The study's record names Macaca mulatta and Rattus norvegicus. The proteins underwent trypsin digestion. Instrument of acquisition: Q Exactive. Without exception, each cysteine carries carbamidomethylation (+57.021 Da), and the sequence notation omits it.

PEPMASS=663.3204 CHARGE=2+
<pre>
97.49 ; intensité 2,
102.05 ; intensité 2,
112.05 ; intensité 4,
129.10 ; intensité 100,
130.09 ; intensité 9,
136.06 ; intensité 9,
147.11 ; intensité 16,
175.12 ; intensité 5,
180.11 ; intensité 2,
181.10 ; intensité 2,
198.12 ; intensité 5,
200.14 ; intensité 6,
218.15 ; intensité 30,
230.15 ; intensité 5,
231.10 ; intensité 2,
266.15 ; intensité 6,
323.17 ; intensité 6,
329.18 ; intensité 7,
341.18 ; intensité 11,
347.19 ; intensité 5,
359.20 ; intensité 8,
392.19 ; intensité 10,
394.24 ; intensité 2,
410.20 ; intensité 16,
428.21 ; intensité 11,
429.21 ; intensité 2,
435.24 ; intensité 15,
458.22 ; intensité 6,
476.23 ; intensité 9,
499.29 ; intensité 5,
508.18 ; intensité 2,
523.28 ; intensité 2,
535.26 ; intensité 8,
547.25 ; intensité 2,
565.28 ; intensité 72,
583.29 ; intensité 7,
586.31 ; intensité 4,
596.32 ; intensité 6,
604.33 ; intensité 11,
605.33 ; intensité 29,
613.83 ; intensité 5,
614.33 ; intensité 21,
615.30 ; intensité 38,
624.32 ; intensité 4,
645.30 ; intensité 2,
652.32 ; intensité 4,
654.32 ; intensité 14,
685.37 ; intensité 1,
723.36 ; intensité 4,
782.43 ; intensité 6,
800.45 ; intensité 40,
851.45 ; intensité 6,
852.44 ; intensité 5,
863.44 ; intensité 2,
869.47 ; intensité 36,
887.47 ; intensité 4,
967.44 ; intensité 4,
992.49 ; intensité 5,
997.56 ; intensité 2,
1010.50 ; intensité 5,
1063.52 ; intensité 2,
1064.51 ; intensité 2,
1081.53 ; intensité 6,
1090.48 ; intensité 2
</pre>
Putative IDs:
  ETKS[+79.9663]PVKEEAK: 0.99
Modified residues: phosphorylation on S4; Calculated monoisotopic mass: 1324.6276 Da; Bond coverage: 8 of 10; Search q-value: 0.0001; Protein's organism: Rattus norvegicus; Stretches of unproven order: E1-T2, P5-V6
Assignments:
102.05  a1
129.10  y1-H2O
130.09  y1-NH3
147.11  y1
200.14  y2-H2O
218.15  y2
230.15  internal-TK
231.10  b2
329.18  y3-H2O
341.18  b3-H2O
347.19  y3
428.21  b4-H3PO4
435.24  y8-H3PO4^2
458.22  y4-H2O
476.23  y4
499.29  y9-H3PO4^2
508.18  b4-H2O
586.31  y5-H2O
604.33  y5
614.33  prec-H3PO4^2
654.32  prec-H2O^2
782.43  y7-H2O
800.45  y7
869.47  y8-H3PO4
967.44  y8
997.56  y9-H3PO4
1010.50  b9-H3PO4
1090.48  b9-H2O